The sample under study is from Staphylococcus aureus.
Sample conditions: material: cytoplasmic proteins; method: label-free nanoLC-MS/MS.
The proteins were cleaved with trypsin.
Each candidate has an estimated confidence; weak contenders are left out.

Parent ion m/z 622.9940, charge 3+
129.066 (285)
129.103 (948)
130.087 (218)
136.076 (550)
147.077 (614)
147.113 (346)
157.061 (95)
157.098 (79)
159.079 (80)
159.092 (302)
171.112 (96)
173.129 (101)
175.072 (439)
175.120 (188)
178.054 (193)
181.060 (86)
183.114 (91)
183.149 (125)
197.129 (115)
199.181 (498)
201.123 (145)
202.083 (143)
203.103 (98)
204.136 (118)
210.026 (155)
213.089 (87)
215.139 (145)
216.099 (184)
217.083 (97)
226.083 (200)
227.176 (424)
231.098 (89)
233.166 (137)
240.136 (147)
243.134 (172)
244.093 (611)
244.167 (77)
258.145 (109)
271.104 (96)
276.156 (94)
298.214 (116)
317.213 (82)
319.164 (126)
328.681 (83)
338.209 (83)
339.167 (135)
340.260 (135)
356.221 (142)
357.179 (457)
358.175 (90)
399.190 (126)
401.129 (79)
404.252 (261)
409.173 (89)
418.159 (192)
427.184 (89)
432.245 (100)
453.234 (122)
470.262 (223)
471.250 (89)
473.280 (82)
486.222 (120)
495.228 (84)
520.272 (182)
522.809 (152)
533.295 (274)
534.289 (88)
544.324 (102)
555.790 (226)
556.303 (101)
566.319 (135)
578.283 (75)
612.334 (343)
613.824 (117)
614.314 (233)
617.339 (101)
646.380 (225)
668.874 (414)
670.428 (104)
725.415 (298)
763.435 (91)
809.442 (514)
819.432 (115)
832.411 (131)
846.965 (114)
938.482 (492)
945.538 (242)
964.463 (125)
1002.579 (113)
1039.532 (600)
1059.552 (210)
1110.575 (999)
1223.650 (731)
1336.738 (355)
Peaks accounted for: y1 +K at 147.11; y2 +E at 276.16; y3 +K at 404.25; y4 +E at 533.30; y5 +L at 646.38; y6 +Y at 809.44; y7 +E at 938.48; y8 +T at 1039.53; y8++ at 520.27; y9 +A at 1110.58; y9++ at 555.79; y10 +L at 1223.65; y10++ at 612.33; y11 +L at 1336.74; y11++ at 668.87; y12++ +L at 725.42; y14++ +NE at 846.97; b2 +SS at 175.07; b4 +NE at 418.16; y1-H2O at 129.10; y1-NH3 at 130.09; y2-H2O at 258.15; b2-H2O at 157.06; b3-H2O at 271.10; b4-NH3 at 401.13; a2 at 147.08; int(LL-CO) at 199.18; int(SN) at 202.08; int(TE-CO) at 203.10; int(TE-H2O) at 213.09; int(EL-CO) at 215.14; int(NE-CO) at 216.10; int(NE-H2O) at 226.08; int(LL) at 227.18; int(TE) at 231.10; int(EL) at 243.13; int(NE) at 244.09; int(LLA) at 298.21; int(ELL-H2O) at 338.21; int(NEL-H2O) at 339.17; int(LLL) at 340.26; int(ELL) at 356.22; int(NEL) at 357.18; int(NELL) at 470.26; imm(Y) at 136.08
Putative peptide: SSNELLLATEYLEKEK, secure, 99%
PTMs: none
Elemental formula: C82H135N19O30
Theoretical neutral mass: 1865.9622 Da
Precursor mass error: -1.1 ppm
Intensity explained: 69%
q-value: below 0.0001
Order taken from the database: N3-E4